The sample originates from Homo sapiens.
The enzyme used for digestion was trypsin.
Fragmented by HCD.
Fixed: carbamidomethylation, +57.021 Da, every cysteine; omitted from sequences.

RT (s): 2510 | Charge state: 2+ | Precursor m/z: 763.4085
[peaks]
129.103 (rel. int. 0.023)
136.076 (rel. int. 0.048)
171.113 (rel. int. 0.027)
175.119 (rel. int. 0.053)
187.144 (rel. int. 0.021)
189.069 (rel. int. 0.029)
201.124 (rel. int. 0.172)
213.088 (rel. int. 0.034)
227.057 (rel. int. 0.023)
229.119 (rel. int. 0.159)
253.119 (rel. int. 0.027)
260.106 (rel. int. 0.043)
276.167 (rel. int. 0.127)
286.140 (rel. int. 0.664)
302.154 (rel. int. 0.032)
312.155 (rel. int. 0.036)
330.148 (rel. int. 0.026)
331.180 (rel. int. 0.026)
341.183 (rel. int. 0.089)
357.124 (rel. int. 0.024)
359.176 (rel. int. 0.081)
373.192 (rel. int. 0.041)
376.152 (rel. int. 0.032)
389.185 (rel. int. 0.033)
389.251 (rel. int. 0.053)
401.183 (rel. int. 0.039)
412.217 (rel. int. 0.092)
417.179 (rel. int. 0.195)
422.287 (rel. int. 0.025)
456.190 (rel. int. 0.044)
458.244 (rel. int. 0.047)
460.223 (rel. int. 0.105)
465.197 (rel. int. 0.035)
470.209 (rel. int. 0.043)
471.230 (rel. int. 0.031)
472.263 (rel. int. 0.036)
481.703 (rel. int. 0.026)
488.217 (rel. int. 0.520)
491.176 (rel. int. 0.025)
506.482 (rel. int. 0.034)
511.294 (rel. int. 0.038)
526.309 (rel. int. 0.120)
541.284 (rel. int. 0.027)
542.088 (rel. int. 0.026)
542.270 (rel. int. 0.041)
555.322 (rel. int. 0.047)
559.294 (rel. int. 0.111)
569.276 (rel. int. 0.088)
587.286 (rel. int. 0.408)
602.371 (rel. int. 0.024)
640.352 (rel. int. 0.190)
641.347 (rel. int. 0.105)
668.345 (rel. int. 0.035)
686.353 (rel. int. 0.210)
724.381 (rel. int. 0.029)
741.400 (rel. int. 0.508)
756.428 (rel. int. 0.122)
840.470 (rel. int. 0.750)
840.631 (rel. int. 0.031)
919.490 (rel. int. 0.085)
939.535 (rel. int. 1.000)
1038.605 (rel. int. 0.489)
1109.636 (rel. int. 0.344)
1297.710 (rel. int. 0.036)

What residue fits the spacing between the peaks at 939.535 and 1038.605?
The gap amounts to 99.070; the matching residue is valine (V) at residue mass 99.068.

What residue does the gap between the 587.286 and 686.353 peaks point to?
They sit 99.067 apart, and that matches valine (V) (residue mass 99.068).

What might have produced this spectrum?
  DLGMAVVVTNHITR, high, 99%

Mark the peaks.
171.113: internal LG; 175.119: y1; 189.069: internal GM; 201.124: a2; 229.119: b2; 260.106: internal GMA; 276.167: y2; 286.140: b3; 302.154: internal LGM; 359.176: internal GMAV; 373.192: internal LGMA; 389.185: a4; 389.251: y3; 417.179: b4; 460.223: a5; 470.209: b5-18; 488.217: b5; 511.294: y9-17^2; 526.309: y4; 555.322: y10^2; 559.294: a6; 569.276: b6-18; 587.286: b6; 640.352: y5; 668.345: b7-18; 686.353: b7; 724.381: y6-17; 741.400: y6; 840.470: y7; 939.535: y8; 1038.605: y9; 1109.636: y10; 1297.710: y12